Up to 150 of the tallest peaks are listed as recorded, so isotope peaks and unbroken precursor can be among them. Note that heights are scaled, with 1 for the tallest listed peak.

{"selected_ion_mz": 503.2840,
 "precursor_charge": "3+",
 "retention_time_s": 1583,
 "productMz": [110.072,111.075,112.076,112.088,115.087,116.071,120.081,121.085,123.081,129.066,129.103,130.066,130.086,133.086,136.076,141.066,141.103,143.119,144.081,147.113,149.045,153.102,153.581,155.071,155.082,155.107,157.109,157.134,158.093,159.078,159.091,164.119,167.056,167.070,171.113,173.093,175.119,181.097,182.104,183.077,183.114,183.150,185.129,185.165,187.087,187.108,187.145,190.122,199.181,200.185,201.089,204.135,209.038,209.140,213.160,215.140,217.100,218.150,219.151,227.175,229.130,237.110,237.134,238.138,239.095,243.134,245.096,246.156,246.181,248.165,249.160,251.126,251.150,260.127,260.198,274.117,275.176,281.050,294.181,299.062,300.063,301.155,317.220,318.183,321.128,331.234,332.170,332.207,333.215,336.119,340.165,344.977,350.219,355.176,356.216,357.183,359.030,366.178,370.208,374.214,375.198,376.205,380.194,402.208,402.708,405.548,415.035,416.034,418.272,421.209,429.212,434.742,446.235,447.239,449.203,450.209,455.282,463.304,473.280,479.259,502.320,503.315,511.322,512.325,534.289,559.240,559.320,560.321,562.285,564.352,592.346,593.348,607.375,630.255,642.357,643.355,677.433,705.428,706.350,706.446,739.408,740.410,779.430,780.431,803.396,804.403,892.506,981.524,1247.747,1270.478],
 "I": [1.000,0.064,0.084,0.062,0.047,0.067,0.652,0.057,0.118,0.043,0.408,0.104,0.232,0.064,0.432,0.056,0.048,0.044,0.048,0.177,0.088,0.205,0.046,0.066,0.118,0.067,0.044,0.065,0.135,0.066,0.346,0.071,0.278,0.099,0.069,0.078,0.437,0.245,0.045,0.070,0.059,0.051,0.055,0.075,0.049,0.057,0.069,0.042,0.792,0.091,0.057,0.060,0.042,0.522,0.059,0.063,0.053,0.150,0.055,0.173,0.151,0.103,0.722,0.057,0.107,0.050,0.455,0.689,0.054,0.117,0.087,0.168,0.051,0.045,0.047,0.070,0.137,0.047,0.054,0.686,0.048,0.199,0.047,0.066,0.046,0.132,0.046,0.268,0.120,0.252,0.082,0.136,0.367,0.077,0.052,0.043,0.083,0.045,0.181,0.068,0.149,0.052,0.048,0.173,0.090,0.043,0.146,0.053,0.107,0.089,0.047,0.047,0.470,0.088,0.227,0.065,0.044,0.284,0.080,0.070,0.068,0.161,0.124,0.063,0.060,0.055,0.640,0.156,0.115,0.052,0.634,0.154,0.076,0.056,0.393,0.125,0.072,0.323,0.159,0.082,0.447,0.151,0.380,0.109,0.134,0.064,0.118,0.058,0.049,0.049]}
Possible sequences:
1. HVILELPM(+15.99)IAEAR | 0.99
Modified residues: oxidation on M8 | Calculated mass: 1506.8228 Da | Precursor error: +4.9 ppm | Share of listed intensity explained: 41% | Bonds covered: 11 of 12 | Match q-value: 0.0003 | Order not shown by the fragments: H1-V2
Peak labels: immonium H 110.072, b2 237.134, y2 246.156, y5 559.320, b5 592.346, a2 209.140, y4 446.235, y7-CH4SO 739.408, y1 175.119, y6-CH4SO 642.357, b3 350.219, b6 705.428, b4 463.304, b3-H2O 332.207, y7-CH4SO++ 370.208, y7++ 402.208, y6 706.350, y5 13C 560.321, b5 13C 593.348, y2-NH3 229.130, y7-CH4SO 13C 740.410, y3 375.198, y1-NH3 158.093, y7++ 13C 402.708, y4 13C 447.239, a6 677.433, immonium H 13C 111.075, immonium R-NH3 112.088, b2 13C 238.138, internal-ILE 356.216, a5 564.352, y4-NH3 429.212, y1-H2O 157.109

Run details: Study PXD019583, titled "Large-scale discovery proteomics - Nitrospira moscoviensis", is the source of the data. The sample originates from Nitrospira moscoviensis. The sample: strain: M-1; genome: NZ_CP011801.1; material: cells; medium: NOB mineral salts medium with nitrite; setting: membrane bioreactor, steady state; extract: membrane protein fraction (DDM solubilised). Enzyme: trypsin. The mass spectrometer used for acquisition was Q Exactive.